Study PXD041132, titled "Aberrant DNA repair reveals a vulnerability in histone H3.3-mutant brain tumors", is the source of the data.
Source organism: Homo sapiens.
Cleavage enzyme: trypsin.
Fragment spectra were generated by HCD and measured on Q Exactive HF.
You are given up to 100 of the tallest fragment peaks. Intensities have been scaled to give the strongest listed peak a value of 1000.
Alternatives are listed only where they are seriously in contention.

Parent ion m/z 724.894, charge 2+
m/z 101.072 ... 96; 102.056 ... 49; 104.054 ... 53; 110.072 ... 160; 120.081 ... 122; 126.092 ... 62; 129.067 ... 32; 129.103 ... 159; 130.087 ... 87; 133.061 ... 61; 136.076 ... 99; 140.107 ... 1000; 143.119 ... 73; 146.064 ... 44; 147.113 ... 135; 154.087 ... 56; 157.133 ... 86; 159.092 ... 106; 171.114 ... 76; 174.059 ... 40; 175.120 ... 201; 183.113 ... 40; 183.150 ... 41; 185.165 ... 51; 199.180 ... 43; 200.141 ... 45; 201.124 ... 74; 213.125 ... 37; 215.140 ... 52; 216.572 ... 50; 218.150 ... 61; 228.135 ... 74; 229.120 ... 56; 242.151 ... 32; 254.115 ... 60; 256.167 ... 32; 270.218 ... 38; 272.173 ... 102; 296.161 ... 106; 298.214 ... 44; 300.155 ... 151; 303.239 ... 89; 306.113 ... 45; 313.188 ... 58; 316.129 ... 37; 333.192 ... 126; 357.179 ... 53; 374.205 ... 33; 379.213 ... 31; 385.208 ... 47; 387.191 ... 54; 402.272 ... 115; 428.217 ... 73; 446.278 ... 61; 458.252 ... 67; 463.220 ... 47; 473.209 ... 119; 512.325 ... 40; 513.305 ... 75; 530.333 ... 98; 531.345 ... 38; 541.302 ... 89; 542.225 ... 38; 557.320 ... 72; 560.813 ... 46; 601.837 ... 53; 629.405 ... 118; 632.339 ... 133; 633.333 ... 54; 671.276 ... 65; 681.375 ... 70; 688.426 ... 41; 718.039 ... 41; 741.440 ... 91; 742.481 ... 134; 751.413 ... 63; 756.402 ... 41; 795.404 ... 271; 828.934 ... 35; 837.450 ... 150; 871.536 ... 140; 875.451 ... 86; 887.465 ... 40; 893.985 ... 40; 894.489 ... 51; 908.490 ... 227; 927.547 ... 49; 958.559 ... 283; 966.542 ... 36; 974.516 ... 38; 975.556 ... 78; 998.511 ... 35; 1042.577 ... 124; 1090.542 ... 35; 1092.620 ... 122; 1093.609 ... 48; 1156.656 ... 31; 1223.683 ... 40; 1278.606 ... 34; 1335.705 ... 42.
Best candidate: IDQK(+56.03)IYGELWK - good, 90%
Formula: C69H105N15O19 | Cleavages seen: 9 of 10 | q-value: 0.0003 | Protein: Protein MEMO1 (MEMO1, Q9Y316) | Location: 105-115 | Species: Homo sapiens
Annotated peaks:
795.404,y(6)
908.490,y(7)
129.103,y(1)-H2O
300.155,GEL internal
147.113,y(1)
632.339,y(5)
333.192,y(2)
1092.620,y(8)
159.092,imm(W)
136.076,imm(Y)
101.072,imm(Q)
541.302,b(4)
130.087,y(1)-NH3
513.305,a(4)
201.124,a(2)
428.217,DQK(+56.03) internal
446.278,y(3)
229.120,b(2)
357.179,b(3)
601.837,y(9)-H2O^2
102.056,imm(E)
463.220,IYGE internal
1335.705,y(10)